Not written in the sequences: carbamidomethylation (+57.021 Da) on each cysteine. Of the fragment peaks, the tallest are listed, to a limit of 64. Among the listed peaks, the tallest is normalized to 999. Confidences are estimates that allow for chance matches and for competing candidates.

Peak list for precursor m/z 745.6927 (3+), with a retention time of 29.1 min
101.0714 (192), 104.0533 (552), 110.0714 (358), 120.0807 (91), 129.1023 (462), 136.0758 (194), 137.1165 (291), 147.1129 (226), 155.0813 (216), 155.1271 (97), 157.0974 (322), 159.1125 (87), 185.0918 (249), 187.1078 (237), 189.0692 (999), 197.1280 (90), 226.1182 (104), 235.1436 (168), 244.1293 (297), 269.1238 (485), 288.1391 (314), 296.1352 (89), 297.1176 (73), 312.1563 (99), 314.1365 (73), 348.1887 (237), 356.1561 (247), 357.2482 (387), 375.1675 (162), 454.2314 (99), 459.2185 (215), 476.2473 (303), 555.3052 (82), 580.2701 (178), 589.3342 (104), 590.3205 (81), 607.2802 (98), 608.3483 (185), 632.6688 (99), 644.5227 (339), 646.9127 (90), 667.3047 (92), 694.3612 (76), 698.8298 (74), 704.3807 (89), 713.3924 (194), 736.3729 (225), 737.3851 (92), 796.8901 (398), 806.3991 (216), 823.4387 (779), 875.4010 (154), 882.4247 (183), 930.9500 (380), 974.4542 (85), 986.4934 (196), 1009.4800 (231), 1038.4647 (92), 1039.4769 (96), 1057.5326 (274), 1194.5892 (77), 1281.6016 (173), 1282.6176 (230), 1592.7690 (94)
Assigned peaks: {"147.1129": "y1", "348.1887": "y3", "476.2473": "y4", "589.3342": "y5", "823.4387": "y7", "986.4934": "y8", "1057.5326": "y9", "1194.5892": "y10", "698.8298": "y12++", "1592.7690": "y14", "796.8901": "y14++", "882.4247": "y16++", "930.9500": "y17++", "974.4542": "y18++", "189.0692": "b2", "288.1391": "b3", "375.1675": "b4", "129.1023": "y1-H2O", "459.2185": "y4-NH3", "155.0813": "internal PG", "157.0974": "internal GV", "159.1125": "internal VS-CO", "185.0918": "internal SP", "187.1078": "internal VS", "197.1280": "internal PV", "226.1182": "internal GVS-H2O", "244.1293": "internal GVS", "269.1238": "internal PGN", "296.1352": "internal SHA", "312.1563": "internal PVD", "356.1561": "internal SPGN", "580.2701": "internal PGNPVD", "607.2802": "internal PVDSHA", "101.0714": "immonium Q", "104.0533": "immonium M", "110.0714": "immonium H", "136.0758": "immonium Y"}
First choice: MGVSPGNPVDSHAYPHIQNSK
Reliability: 0.99
Not ruled out: none
Formula: C96H147N29O31S | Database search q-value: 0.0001 | From protein: BCL-6 corepressor (BCOR, Q6W2J9) | Protein positions: 291-311 | Precursor neutral mass: 2234.056 Da | Residues the ladder does not order: M1-G2, G6-N7, P8-V9, D10-S11, P15-H16, N19-S20

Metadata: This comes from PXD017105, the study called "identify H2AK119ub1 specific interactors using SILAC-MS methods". organism=Homo sapiens. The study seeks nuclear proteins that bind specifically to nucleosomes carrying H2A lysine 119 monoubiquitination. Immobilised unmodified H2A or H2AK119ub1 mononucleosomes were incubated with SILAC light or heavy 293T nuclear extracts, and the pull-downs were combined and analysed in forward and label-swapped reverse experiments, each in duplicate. Sample conditions: strain: HEK293T; material: nuclear extract pull-down; extract: mononucleosome pull-down, in-gel digest; bait: H2AK119ub1 mononucleosome and unmodified H2A mononucleosome mixed. Cleaved with trypsin. MS/MS on Q Exactive, fragmentation by HCD.